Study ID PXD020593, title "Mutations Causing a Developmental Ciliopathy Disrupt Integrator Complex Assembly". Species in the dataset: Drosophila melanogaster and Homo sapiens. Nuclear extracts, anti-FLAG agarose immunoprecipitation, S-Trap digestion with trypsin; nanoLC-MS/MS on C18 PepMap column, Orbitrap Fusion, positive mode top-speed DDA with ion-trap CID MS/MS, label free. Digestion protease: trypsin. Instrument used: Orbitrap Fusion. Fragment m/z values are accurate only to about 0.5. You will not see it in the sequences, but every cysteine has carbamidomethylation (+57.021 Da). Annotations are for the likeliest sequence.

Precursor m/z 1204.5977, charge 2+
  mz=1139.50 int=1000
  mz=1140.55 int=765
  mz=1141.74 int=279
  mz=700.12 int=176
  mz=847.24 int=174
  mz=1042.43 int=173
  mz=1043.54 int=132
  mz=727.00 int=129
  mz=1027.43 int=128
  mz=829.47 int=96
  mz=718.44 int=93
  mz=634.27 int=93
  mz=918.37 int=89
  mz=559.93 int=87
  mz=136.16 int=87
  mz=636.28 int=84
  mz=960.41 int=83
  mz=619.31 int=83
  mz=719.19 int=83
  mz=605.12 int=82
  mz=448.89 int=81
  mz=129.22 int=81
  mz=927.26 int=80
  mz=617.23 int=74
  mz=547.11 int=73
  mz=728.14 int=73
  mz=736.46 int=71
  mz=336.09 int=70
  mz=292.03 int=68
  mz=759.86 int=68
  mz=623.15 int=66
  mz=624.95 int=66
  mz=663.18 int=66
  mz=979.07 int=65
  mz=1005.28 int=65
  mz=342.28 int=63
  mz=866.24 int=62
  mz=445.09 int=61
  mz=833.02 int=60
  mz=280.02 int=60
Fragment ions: 547.11 -> y5, 634.27 -> y6, 1042.43 -> y10, 1139.50 -> y11, 445.09 -> b4-H2O, 847.24 -> b8-H2O, 960.41 -> b9-H2O, 136.16 -> immonium Y, 1043.54 -> y10 13C, 1140.55 -> y11 13C
ID: EIGYDGTELYQPPPTLSESLAK (confidence 0.90)
Molecular formula: C108H166N24O38
Mass error: +0.6 ppm
Explained intensity: 50%
From protein: Mediator of RNA polymerase II transcription subunit 17 (MED17, Q9VEC1)
Protein's organism: Drosophila melanogaster
Neutral mass: 2407.181 Da
Order taken from the database: E1-Q11, P13-L16, E18-K22